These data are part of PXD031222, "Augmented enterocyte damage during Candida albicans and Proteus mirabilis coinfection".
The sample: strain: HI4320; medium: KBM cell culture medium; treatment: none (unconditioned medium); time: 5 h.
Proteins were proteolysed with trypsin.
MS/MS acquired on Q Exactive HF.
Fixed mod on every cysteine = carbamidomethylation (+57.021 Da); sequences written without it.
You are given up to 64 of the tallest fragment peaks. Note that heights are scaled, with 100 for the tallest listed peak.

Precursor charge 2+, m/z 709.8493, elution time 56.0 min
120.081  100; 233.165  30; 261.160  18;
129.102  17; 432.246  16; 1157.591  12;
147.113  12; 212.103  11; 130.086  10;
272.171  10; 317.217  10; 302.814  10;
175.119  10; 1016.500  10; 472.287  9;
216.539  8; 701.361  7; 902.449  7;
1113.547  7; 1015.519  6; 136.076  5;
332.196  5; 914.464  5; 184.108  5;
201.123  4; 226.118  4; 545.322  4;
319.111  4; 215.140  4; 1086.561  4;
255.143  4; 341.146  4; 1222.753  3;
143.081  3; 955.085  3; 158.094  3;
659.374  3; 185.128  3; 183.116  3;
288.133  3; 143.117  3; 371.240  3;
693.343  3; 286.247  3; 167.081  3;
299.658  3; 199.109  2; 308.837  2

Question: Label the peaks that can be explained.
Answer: 147.113 = y1 | 317.217 = y3 | 432.246 = y4 | 545.322 = y5 | 659.374 = y6 | 902.449 = y8 | 1016.500 = y9 | 1113.547 = y10 | 129.102 = y1-H2O | 130.086 = y1-NH3 | 288.133 = b3-H2O | 184.108 = int. PN-CO | 212.103 = int. PN | 341.146 = int. PNE | 120.081 = imm(F)

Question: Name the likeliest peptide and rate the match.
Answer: GTFPNENNLN(deam)GLK (0.99)

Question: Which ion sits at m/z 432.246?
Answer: That peak, m/z 432.246, is y4: the last 4 residues (NGLK), charge 1+.

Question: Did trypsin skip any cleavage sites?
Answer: No.

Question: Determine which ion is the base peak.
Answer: Ion imm(F) is the peak at m/z 120.081: the immonium ion of phenylalanine.

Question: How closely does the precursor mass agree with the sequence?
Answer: Expected m/z 709.8492; deviation +0.2 ppm.